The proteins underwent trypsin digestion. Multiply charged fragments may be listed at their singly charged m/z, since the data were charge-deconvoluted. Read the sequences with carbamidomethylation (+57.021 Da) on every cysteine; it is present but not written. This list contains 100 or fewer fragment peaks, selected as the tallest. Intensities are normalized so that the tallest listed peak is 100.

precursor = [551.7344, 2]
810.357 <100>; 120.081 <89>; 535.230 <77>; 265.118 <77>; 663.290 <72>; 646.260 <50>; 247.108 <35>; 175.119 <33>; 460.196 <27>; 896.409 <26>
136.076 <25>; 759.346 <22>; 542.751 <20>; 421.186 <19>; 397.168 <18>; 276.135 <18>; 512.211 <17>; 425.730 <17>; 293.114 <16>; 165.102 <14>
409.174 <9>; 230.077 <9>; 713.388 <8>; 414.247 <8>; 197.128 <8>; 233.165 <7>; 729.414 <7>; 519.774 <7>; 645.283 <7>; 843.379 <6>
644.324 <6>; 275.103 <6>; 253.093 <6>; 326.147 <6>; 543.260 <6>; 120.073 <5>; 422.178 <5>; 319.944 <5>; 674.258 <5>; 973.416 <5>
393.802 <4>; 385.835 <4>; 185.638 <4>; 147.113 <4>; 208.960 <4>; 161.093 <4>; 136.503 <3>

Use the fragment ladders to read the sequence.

Precursor: m/z 551.7344; charge: 2+; neutral mass: 1101.454 Da.

Reading the y ions from the C-terminus, with water plus a proton (19.018) as the start:
y1 175.119: +156.101 = R
y3 421.186: +246.067 = tentatively D + M, order unknown
y4 535.230: +114.044 = N
y5 663.290: +128.060 = Q
y6 810.357: +147.067 = F
y7 973.416: +163.059 = Y
Beyond the last y ion, up to the whole peptide (MH+): 129.05 = E

Reading, N- to C-terminus: EYFQN<gap 246.067>R (unresolved stretches are given as masses).

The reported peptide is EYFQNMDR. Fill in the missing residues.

- MD: calculated 246.067, observed 246.067
Its calculated mass is 1101.455 Da, and the precursor gives 1101.454.

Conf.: almost certain, 99%
Interpreted peaks: {"immonium F": 120.081, "immonium Y": 136.076, "y1": 175.119, "a2": 265.118, "b2-H2O": 275.103, "internal FQ": 276.135, "b2": 293.114, "y6-NH3(2+)": 397.168, "y3": 421.186, "y4": 535.230, "y5-H2O": 645.283, "y5-NH3": 646.260, "y5": 663.290, "y6": 810.357, "y7": 973.416}